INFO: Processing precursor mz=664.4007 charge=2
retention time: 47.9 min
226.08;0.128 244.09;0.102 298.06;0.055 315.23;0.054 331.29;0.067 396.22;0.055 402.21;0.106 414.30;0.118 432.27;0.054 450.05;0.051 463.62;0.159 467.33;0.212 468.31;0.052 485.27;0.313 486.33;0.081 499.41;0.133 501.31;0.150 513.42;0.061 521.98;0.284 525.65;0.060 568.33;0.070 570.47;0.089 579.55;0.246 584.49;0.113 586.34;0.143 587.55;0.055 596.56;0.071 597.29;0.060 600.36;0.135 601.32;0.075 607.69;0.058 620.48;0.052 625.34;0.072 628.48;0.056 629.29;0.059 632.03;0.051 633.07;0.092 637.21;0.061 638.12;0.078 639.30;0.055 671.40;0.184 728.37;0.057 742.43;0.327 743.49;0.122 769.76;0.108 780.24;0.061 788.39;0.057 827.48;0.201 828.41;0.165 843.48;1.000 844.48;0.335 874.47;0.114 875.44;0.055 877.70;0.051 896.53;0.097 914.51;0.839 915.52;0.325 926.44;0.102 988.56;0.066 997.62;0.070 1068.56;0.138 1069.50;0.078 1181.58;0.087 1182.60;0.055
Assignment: GIDKATAAVVAAIK
Reliability: 99%
Also possible: nothing close
Modified residues: none; Chemical formula: C59H106N16O18; Monoisotopic mass: 1326.7871 Da; Share of listed intensity explained: 72%; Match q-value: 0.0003
Marked peaks: y3 331.29, b4-H2O 396.22, y4 402.21, b4 or b9^2+ 414.30, b5-H2O 467.33, b5 485.27, b5 M+1 486.33, b11^2+ 499.41, y5 501.31, y11^2+ 521.98, b6-H2O 568.33, y12-H2O^2+ 570.47, y12^2+ 579.55, b6 586.34, y6 600.36, a7 629.29, y7 671.40, b8 728.37, y8 742.43, y8 M+1 743.49, b9 827.48, y9 843.48, y9 M+1 844.48, y10-H2O 896.53, y10 914.51, y10 M+1 915.52, b10 926.44, b11 997.62, b12 1068.56, b12 M+1 1069.50, b13 1181.58, b13 M+1 1182.60

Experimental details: The protease here was trypsin. MS instrument: LTQ Orbitrap XL ETD. Fragment tolerance: 0.5 m/z.